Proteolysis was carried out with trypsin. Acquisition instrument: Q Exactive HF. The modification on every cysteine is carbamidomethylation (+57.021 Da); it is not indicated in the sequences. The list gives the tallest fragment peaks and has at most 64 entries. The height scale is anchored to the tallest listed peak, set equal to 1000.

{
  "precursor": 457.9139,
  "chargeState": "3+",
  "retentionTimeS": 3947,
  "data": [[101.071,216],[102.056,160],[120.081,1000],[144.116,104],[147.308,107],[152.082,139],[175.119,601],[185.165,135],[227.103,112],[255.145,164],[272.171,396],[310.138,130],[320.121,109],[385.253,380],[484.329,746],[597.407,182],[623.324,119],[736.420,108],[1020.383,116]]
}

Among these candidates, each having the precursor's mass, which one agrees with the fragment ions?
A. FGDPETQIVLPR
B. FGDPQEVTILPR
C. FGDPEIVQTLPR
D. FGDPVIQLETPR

Chosen: A (FGDPETQIVLPR). Matched b and y fragment ions: 6 for A, 4 for B, 4 for C and 3 for D.

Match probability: 99%
Assigned peaks: 175.119 y1; 272.171 y2; 385.253 y3; 484.329 y4; 597.407 y5; 320.121 b3; 255.145 y2-NH3; 227.103 int PE; 101.071 imm(Q); 102.056 imm(E); 120.081 imm(F)